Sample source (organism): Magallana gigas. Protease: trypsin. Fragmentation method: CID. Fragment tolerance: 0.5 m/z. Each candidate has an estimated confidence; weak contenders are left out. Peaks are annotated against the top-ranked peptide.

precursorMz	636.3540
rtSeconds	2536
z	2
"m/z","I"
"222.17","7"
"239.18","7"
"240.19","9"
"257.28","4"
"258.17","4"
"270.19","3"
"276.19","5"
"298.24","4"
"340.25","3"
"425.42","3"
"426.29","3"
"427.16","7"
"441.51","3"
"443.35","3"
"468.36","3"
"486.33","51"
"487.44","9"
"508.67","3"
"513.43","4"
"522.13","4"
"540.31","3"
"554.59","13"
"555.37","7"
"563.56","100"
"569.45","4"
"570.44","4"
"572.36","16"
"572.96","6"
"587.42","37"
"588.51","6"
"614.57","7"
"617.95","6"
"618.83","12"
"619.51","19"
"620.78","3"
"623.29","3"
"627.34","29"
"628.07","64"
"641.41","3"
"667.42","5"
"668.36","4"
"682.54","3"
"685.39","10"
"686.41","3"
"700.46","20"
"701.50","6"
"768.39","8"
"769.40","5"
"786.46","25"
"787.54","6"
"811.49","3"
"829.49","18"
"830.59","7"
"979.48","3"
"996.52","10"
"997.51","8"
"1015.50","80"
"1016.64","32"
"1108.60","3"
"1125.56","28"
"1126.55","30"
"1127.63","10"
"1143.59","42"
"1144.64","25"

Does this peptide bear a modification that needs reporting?
No reportable modification.

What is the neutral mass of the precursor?
Subtract 1.00728 from the m/z and multiply the result by 2: 1270.693 Da.

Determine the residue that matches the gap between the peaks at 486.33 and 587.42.
The difference is 101.09, which corresponds to threonine (T), residue mass 101.05.

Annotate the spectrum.
563.56,b9^2 or y9-H2O^2
1015.50,y8
486.33,y4
1143.59,y9
587.42,y5
1016.64,y8 M+1
1126.55,y9-NH3
627.34,precursor-H2O^2
1125.56,b9
786.46,b6
1144.64,y9 M+1
700.46,y6
829.49,y7
572.36,b4 or y9^2
685.39,b5
996.52,b8
1127.63,y9-NH3 M+1
487.44,y4 M+1
240.19,b2-NH3
768.39,b6-H2O
997.51,b8 M+1
239.18,b2-H2O
830.59,y7 M+1
701.50,y6 M+1
787.54,b6 M+1
588.51,y5 M+1
667.42,b5-H2O
276.19,y2
258.17,y2-H2O
257.28,b2
569.45,y5-H2O
443.35,b3
979.48,b8-NH3
686.41,b5 M+1
426.29,b3-NH3
1108.60,b9-NH3
468.36,y4-H2O
811.49,y7-H2O

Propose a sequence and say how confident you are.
{"KQWELTPLEK": "99%"}